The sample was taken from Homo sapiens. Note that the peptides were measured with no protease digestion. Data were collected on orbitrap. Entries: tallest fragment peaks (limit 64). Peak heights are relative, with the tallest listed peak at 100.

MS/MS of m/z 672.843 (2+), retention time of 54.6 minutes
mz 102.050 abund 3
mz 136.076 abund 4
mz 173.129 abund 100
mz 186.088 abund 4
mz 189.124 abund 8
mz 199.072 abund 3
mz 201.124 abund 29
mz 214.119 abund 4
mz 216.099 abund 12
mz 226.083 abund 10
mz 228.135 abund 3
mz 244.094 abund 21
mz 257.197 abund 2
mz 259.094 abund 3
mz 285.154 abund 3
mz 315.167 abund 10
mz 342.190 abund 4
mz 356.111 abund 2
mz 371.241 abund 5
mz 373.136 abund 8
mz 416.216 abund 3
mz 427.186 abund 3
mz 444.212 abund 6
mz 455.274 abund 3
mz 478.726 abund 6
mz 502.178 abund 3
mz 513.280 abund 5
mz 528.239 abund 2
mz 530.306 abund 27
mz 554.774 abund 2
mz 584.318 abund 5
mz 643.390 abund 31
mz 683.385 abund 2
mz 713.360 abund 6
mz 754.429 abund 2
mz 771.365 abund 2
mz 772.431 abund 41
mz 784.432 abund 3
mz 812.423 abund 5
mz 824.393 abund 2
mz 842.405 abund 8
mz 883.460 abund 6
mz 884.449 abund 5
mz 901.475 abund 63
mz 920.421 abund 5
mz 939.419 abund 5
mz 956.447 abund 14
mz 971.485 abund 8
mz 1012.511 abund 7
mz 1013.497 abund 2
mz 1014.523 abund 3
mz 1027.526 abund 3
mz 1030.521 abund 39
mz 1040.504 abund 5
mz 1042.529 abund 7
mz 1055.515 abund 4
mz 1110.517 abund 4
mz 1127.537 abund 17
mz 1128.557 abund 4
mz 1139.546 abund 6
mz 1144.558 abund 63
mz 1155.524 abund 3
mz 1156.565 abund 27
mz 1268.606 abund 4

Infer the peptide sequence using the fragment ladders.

The 2+ precursor at m/z 672.843 corresponds to a neutral mass of 1343.671 Da.

y ions read from the C-terminal end; the starting point is water plus a proton (19.018):
y2 189.124: +170.106 = a gap consistent with A + V, or G + L/I
y 530.306: +341.182 = a gap, left open
y 643.390: +113.084 = L/I
y 772.431: +129.041 = E
y 901.475: +129.044 = E
y 1030.521: +129.046 = E
y 1144.558: +114.037 = N
Last y ion to MH+: 200.12 = a gap consistent with L/I + S, or T + V

b series (read from the N-terminus; start 1.007, a proton):
b2 201.124: +200.117 = a gap consistent with L/I + S, or T + V
b3 315.167: +114.043 = N
b4 444.212: +129.045 = E
b 971.485: +527.273 = a gap, left open
b 1042.529: +71.044 = A
b 1156.565: +114.036 = N
From the last b ion up to MH+ less water: 170.10 = a gap consistent with A + V, or G + L/I

The complement of y 530.306 lies 156.11 from b 971.485: R

The steps fix {200.117}NEEELRAN{170.106}, where a mass stands for residues that they leave open. L stands for leucine or isoleucine, which have the same mass.

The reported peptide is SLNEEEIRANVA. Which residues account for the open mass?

200.117 Da is SL, whose residues add up to 200.116.
170.106 Da is VA, whose residues add up to 170.106.
Calculated mass 1343.668 Da; observed 1343.671 Da.

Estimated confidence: 99%
Ions assigned: y2 189.124; y5 530.306; y6 643.390; y7 772.431; y8 901.475; y9 1030.521; y10 1144.558; b2 201.124; b3 315.167; b4 444.212; b8 971.485; b9 1042.529; b10 1156.565; y3-H2O 285.154; y5-NH3 513.280; y7-H2O 754.429; y8-H2O 883.460; y8-NH3 884.449; y9-H2O 1012.511; y9-NH3 1013.497; y10-NH3 1127.537; b4-NH3 427.186; b10-NH3 1139.546; a2 173.129; a4 416.216; a9 1014.523; internal AN 186.088; internal NV 214.119; internal NE-CO 216.099; internal NE-H2O 226.083; internal LN 228.135; internal NE 244.094; internal EE 259.094; internal RAN 342.190; internal NEE 373.136; internal IRAN 455.274; internal NEEE 502.178